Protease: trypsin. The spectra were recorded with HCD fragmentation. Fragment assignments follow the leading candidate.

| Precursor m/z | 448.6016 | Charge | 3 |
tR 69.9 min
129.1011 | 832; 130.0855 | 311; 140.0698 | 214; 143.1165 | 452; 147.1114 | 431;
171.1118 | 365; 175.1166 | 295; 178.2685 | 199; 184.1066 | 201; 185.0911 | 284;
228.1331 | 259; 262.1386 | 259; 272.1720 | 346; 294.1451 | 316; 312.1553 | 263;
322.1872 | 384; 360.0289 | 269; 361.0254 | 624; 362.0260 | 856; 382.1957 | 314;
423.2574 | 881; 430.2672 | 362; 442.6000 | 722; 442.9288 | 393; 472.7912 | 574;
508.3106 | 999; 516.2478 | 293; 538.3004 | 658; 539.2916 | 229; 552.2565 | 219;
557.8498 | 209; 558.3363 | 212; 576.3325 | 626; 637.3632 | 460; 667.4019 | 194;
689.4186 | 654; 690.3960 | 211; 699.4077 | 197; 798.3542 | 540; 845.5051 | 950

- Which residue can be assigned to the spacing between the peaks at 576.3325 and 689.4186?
  Gap of 113.0861 observed, consistent with residue mass 113.0841 for leucine or isoleucine (L/I).

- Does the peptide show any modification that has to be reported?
  Nope.

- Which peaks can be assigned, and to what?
  508.3106 (y10^2); 845.5051 (y8); 423.2574 (y8^2); 129.1011 (y1-18); 442.6000 (precursor-18^3); 538.3004 (b6-18); 689.4186 (y6); 576.3325 (y5); 472.7912 (y9^2); 637.3632 (b7-18); 143.1165 (int. VA-28); 147.1114 (y1); 442.9288 (precursor-17^3); 171.1118 (int. VA); 130.0855 (y1-17); 312.1553 (b3-17); 262.1386 (y2); 228.1331 (int. AVG); 557.8498 (y11^2)

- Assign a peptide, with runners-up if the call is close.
  QTVAVGVIKSVDK
Match confidence: almost certain

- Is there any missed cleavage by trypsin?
  1 missed, following K9.

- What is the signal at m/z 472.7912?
  That peak, m/z 472.7912, is y9^2: the last 9 residues (VGVIKSVDK), charge 2+.

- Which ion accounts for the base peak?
  The peak at m/z 508.3106 is y10^2: the last 10 residues (AVGVIKSVDK), charge 2+.

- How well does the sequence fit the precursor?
  Computed m/z 448.6013, giving +0.7 ppm error.